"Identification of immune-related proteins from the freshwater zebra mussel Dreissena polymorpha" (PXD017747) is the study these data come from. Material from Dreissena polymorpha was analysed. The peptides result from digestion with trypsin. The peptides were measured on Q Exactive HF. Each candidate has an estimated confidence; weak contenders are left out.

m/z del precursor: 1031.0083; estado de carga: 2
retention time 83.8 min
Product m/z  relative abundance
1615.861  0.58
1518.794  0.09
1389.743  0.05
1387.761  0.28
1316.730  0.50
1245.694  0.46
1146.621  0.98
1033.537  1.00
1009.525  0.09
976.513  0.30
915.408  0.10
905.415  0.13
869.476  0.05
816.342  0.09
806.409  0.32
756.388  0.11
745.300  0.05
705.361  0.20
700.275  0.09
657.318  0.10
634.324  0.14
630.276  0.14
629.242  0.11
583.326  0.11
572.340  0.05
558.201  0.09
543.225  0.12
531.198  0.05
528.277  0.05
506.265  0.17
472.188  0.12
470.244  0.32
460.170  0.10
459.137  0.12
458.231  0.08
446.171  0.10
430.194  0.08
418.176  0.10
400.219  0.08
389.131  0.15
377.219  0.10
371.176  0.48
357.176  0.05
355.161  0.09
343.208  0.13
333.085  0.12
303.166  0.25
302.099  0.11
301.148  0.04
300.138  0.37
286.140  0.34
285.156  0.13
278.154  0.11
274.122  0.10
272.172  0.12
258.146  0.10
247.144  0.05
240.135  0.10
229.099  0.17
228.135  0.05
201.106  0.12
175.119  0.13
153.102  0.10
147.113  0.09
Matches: {"GDLC(+57.02)PMAAVIGGITAQEVMK": "99%"}
Modified residues: carbamidomethylation on C4 | Formula: C87H149N23O28S3 | Calculated mass: 2060.0105 Da | Mass error: -4.1 ppm | Share of listed intensity explained: 75% | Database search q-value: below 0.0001 | Protein match: E1 ubiquitin-activating enzyme (DPMN_121144, A0A9D4JP70)
Interpreted peaks: {"147.113": "y_1+", "201.106": "int(PM-CO)", "228.135": "int(IGG)", "229.099": "int(PM)", "258.146": "a_3+", "274.122": "int(LC(+57.02))", "278.154": "y_2+", "286.140": "b_3+", "300.138": "int(PMA)", "357.176": "int(QEV)", "371.176": "int(LC(+57.02)P)", "377.219": "y_3+", "389.131": "int(C(+57.02)PM)", "418.176": "a_4+", "430.194": "int(TAQE)", "446.171": "b_4+", "460.170": "int(C(+57.02)PMA)", "470.244": "int(PMAAV)", "506.265": "y_4+", "543.225": "b_5+", "583.326": "int(PMAAVI)", "634.324": "y_5+", "705.361": "y_6+", "745.300": "b_7+", "806.409": "y_7+", "816.342": "b_8+", "915.408": "b_9+", "976.513": "y_9+", "1033.537": "y_10+", "1146.621": "y_11+", "1245.694": "y_12+", "1316.730": "y_13+", "1387.761": "y_14+", "1518.794": "y_15+", "1615.861": "y_16+"}